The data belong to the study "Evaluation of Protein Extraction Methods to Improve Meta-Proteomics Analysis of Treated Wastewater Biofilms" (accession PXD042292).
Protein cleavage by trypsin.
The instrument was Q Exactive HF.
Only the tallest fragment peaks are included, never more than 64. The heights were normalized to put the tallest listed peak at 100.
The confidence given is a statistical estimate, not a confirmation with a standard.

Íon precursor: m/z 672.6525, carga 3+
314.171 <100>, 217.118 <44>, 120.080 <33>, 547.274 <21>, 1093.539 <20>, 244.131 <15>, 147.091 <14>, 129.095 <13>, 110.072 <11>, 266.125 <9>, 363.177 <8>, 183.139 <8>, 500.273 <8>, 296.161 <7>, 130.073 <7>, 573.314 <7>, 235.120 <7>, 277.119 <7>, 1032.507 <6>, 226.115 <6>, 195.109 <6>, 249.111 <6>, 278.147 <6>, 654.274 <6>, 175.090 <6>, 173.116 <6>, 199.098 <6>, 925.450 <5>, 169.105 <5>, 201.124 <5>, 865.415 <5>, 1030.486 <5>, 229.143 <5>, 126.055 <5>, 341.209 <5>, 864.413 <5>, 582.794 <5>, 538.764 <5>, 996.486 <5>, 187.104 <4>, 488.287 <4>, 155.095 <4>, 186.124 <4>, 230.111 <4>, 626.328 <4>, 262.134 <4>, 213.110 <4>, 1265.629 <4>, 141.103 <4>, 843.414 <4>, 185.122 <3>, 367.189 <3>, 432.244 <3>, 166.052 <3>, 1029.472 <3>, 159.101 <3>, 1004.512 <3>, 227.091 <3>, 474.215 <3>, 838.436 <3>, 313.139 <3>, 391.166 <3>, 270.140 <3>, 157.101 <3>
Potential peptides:
* SSFENSVTAPAGNQGHGLDK [0.90]
Elemental formula: C84H130N26O32; Calculated mass: 2014.9344 Da; Bonds covered: 7 of 19; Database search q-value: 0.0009; Protein: Aconitate hydratase A (acnA, P63433); Protein positions: 392-411; Species: Staphylococcus aureus; Order taken from the database: S1-V7, G12-Q14, G15-H16, G17-K20
Fragment matches: {"110.072": "immonium H", "120.080": "immonium F", "244.131": "y2-H2O", "432.244": "y4", "538.764": "y11-NH3++", "547.274": "y11++", "582.794": "y12++", "626.328": "y6", "925.450": "y9", "996.486": "y10", "1093.539": "y11", "1265.629": "y13"}